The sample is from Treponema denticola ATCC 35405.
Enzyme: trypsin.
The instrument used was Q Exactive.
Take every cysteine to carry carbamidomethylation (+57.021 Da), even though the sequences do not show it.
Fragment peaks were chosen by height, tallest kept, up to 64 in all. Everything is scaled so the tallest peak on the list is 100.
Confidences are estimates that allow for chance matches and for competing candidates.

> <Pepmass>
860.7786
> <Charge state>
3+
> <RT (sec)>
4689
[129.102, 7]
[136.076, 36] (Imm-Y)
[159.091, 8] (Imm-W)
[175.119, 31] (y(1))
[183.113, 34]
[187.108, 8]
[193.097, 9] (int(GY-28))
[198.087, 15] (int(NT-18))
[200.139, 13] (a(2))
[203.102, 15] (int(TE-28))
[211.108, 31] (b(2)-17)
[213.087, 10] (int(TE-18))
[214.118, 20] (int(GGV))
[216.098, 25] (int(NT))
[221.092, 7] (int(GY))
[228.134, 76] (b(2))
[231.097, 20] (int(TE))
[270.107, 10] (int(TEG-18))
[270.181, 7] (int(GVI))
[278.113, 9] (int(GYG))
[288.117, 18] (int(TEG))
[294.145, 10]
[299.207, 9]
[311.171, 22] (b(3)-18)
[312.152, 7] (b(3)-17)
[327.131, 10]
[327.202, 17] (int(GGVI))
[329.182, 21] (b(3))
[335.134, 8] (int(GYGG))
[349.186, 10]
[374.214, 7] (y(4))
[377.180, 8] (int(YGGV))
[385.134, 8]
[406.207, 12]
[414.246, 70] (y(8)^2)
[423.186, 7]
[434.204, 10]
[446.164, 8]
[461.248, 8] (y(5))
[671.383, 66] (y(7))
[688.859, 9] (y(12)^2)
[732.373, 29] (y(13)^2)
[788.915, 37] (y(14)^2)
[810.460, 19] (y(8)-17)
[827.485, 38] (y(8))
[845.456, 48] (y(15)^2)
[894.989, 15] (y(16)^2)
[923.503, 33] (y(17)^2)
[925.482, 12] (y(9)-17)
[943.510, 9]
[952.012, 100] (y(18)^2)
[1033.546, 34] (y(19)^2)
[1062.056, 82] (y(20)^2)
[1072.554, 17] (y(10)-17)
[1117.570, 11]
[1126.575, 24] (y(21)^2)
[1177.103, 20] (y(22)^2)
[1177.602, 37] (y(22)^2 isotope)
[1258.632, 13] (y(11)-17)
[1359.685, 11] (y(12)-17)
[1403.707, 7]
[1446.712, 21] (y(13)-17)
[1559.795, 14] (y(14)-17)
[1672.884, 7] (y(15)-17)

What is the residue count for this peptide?
Residue count: 24.

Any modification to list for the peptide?
The answer is no.

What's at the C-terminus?
It is arginine (R).

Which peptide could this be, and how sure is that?
- LNTEGYGGVILSTWFDRPLSAAGR, 0.99

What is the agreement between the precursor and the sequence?
The calculated m/z comes out at 860.7784, for an error of +0.3 ppm.